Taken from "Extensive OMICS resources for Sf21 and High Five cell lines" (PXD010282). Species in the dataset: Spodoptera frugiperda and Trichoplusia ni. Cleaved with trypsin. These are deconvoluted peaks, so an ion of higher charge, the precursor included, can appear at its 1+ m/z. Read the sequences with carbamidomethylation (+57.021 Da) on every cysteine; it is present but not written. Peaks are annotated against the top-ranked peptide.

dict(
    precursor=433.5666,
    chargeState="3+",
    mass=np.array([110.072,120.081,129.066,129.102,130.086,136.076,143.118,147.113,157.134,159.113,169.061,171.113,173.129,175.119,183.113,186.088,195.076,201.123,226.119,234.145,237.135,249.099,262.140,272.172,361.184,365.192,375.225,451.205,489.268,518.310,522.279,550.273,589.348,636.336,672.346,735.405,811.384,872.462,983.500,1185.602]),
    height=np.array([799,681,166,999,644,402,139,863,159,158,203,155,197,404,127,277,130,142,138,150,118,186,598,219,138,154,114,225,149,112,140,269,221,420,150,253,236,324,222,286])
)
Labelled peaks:
147.11,y1 +K
262.14,y2 +D
375.23,y3 +I
489.27,y4 +N
636.34,y5 +F
735.41,y6 +V
872.46,y7 +H
1185.60,y10 +GQQ
171.11,b2 +IG
129.10,y1-H2O
130.09,y1-NH3
983.50,y8-NH3
143.12,a2
186.09,internal-GQ
237.14,internal-HV
365.19,internal-QHV
451.21,internal-GQQH
110.07,imm H
120.08,imm F
Top candidate: IGQQHVFNIDK, 99%
PTMs: none; Error: +0.1 ppm; Share of listed intensity explained: 65%; Backbone bonds with an ion: 9 of 10; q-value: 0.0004; Observed mass: 1297.678 Da